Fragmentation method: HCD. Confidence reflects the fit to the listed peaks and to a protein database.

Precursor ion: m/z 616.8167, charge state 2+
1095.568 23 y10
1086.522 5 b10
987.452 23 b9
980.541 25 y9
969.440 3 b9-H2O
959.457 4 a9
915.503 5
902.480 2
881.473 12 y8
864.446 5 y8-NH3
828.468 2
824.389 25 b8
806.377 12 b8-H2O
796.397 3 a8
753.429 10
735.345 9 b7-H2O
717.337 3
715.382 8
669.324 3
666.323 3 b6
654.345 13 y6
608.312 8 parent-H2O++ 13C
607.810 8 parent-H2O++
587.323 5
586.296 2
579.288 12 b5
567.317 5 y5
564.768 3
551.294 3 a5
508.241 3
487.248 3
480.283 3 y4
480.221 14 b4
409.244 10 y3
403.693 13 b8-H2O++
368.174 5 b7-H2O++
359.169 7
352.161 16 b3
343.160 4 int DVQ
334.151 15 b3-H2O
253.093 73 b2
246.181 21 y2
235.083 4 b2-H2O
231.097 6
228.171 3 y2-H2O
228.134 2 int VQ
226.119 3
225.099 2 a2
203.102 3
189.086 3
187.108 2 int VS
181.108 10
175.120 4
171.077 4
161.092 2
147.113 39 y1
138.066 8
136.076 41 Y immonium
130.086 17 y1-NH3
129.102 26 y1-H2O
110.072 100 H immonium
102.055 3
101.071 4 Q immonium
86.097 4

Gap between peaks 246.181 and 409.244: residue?
The two peaks differ by 163.063; this matches tyrosine (Y), residue mass 163.063.

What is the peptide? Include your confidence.
1. HDVQVSSAYVK [confident]

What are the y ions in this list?
y1, y2, y3, y4, y5, y6, y8, y9 and y10.

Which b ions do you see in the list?
b2, b3, b4, b5, b6, b8, b9 and b10.

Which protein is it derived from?
Tumor protein D54 (TPD52L2, O43399), residues 98 to 108.

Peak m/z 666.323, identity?
Peak at m/z 666.323, assigned b6: the first 6 residues (HDVQVS), charge 1+.